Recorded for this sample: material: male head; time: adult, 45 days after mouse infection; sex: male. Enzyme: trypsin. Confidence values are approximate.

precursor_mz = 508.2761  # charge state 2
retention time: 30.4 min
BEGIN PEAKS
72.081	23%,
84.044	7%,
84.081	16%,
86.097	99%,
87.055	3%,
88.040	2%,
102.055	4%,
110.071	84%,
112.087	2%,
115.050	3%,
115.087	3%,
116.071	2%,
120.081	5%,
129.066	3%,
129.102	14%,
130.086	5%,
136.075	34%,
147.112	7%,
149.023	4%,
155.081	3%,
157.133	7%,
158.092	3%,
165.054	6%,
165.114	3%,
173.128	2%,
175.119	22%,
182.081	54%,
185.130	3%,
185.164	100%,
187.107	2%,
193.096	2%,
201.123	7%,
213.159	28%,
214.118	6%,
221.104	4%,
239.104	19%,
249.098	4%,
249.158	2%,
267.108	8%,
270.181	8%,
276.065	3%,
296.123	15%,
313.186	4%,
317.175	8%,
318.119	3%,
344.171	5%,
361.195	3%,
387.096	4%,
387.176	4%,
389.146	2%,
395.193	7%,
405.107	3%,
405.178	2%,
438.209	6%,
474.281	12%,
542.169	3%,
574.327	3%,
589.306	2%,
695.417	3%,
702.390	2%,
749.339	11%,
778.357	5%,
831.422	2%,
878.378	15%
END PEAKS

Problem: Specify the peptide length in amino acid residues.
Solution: It has 9 residues.

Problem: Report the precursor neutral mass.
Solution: Mass (neutral) 1014.538 Da, computed as (m/z − 1.00728) × 2.

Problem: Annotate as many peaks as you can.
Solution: 84.044 -> imm E-H2O | 86.097 -> imm L/I | 102.055 -> imm E | 112.087 -> imm R-NH3 | 157.133 -> a(2) | 158.092 -> y(1)-NH3 | 175.119 -> y(1) | 185.130 -> b(2) | 574.327 -> y(5) | 702.390 -> y(6) | 831.422 -> y(7)

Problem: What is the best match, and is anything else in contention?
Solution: ALEQSLQAR (probable, 85%)
Probably co-isolated: HEC(cam)DLWR, charge 2, m/z 508.22; its peaks: 267.108 -> b(2) | 361.195 -> y(2) | 474.281 -> y(3) | 542.169 -> b(4) | 589.306 -> y(4) | 749.339 -> y(5) | 878.378 -> y(6)